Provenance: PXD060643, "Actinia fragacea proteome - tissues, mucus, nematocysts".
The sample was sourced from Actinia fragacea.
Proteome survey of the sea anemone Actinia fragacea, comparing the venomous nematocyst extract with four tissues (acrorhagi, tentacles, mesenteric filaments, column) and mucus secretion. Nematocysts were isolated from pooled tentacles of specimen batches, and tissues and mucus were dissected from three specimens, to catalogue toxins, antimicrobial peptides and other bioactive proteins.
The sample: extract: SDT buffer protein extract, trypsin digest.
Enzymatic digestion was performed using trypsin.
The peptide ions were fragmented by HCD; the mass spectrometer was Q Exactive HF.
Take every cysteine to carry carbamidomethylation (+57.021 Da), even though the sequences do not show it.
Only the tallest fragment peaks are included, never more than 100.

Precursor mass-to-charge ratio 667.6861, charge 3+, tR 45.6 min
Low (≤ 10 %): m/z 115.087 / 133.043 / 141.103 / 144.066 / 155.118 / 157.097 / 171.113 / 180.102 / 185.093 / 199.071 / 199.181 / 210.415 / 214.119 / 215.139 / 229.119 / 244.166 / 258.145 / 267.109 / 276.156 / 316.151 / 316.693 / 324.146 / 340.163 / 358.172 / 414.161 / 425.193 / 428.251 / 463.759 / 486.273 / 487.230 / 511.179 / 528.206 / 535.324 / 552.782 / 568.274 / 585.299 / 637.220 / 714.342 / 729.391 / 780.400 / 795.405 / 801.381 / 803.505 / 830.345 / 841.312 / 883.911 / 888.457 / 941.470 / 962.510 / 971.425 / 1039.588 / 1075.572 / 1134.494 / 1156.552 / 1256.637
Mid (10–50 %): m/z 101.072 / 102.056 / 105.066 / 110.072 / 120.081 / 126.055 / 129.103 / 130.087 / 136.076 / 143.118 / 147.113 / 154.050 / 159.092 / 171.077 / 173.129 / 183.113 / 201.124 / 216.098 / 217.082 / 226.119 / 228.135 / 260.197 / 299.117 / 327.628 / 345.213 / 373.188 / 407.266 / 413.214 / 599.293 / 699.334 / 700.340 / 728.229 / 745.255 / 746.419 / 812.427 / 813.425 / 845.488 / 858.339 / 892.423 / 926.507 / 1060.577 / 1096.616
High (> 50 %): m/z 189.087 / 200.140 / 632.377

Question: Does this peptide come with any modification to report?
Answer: No reportable modification.

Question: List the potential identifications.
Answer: {"NLNDKNLESQVNPQFLK": "99%"}

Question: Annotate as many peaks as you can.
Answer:
147.11	y1
260.20	y2
407.27	y3
535.32	y4
632.38	y5
316.69	y5++
746.42	y6
845.49	y7
1060.58	y9
228.14	b2
585.30	b5
812.43	b7
941.47	b8
1156.55	b10
129.10	y1-H2O
130.09	y1-NH3
729.39	y6-NH3
568.27	b5-NH3
795.41	b7-NH3
200.14	a2
340.16	int. NPQ
358.17	int. NDK
373.19	int. PQF
486.27	int. PQFL
487.23	int. NPQF
101.07	immonium Q
102.06	immonium E
120.08	immonium F

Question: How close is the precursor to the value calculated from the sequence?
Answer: Theoretical m/z 667.6848; mass error +1.9 ppm.

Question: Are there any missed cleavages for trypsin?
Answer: 1, C-terminal to K5.

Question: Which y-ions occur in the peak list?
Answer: y1, y2, y3, y4, y5, y6, y7 and y9.

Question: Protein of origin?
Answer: Guanylate-binding protein 2-like (LOC116308679, A0A6P8JF70, Actinia tenebrosa), residues 265 to 281.